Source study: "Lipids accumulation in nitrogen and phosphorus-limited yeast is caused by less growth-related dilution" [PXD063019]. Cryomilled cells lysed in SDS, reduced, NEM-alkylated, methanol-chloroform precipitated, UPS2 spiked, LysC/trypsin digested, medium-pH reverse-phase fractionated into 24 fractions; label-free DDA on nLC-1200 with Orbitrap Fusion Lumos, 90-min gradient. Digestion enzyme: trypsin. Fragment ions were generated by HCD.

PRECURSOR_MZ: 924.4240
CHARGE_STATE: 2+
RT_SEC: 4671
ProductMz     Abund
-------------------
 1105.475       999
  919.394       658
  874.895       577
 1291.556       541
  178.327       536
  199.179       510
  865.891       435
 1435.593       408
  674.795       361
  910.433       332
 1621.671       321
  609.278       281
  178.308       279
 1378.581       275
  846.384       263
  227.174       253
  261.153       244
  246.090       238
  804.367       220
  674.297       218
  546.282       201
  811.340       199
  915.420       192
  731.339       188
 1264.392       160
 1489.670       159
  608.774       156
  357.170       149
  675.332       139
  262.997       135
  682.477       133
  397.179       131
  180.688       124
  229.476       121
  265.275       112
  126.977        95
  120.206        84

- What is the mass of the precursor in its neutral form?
  Neutral mass: 1846.833 Da; formula: (m/z − 1.00728) × 2.

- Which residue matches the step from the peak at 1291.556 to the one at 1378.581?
  A gap of 87.025 fits serine (S), residue mass 87.032.

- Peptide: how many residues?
  Length: 17 residues.

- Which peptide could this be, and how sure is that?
  LLGEGSWWDEEGVEGGK
Reliability: 99%

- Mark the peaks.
  261.153 -> y3 | 546.282 -> y6 | 675.332 -> y7 | 804.367 -> y8 | 919.394 -> y9 | 1105.475 -> y10 | 1291.556 -> y11 | 1378.581 -> y12 | 1435.593 -> y13 | 1621.671 -> y15 | 811.340 -> y15++ | 227.174 -> b2 | 199.179 -> a2 | 915.420 -> parent-H2O++

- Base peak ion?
  m/z: 1105.475 | Ion: y10 | Description: the last 10 residues (WDEEGVEGGK), charge 1+

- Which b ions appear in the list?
  b2.